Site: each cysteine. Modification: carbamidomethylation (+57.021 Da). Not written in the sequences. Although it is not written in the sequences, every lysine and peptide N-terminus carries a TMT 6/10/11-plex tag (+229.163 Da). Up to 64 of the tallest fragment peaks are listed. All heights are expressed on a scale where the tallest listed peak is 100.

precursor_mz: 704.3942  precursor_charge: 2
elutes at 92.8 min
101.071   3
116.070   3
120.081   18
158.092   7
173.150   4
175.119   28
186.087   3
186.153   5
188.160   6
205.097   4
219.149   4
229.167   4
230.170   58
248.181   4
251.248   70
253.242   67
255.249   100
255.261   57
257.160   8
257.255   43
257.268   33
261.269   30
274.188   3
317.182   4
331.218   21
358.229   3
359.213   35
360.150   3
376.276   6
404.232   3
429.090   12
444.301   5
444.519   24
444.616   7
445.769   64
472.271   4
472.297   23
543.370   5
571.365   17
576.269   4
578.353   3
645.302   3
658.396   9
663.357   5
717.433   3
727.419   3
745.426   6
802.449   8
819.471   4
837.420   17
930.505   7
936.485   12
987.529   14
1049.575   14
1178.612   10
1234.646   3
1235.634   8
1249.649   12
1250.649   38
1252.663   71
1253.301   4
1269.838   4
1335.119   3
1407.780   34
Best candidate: ELVSSGQGFVR, probability 0.99
Formula: C59[13C]4H103N16[15N]O19 | Calculated mass: 1406.7721 Da | Backbone bonds with an ion: 10 of 10 | Taxon: Cyprinodon variegatus | Order not fixed by the main ion series: none
What each peak is:
- 175.119: y1+
- 274.188: y2+
- 663.357: y6+
- 837.420: y8+
- 936.485: y9+
- 1049.575: y10+
- 359.213: b1+
- 472.297: b2+
- 571.365: b3+
- 658.396: b4+
- 745.426: b5+
- 802.449: b6+
- 930.505: b7+
- 987.529: b8+
- 158.092: y1-NH3+
- 257.160: y2-NH3+
- 404.232: y3-NH3+
- 727.419: b5-H2O+
- 331.218: a1+
- 444.301: a2+
- 543.370: a3+
- 717.433: a5+
- 1407.780: precursor+
- 360.150: int SSGQ
- 101.071: imm. Q
- 120.081: imm. F
- 230.170: tag ion

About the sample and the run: The analysed material came from Cyprinodon variegatus. Recorded for this sample: run type: fraction series; material: liver; sex: male; TMT mix: 5 ethinyl estradiol 100 ng/L pools and 5 solvent control (DMSO) pools; time: 7 days exposure. Proteins were subjected to digestion with trypsin. The instrument was LTQ Orbitrap Elite.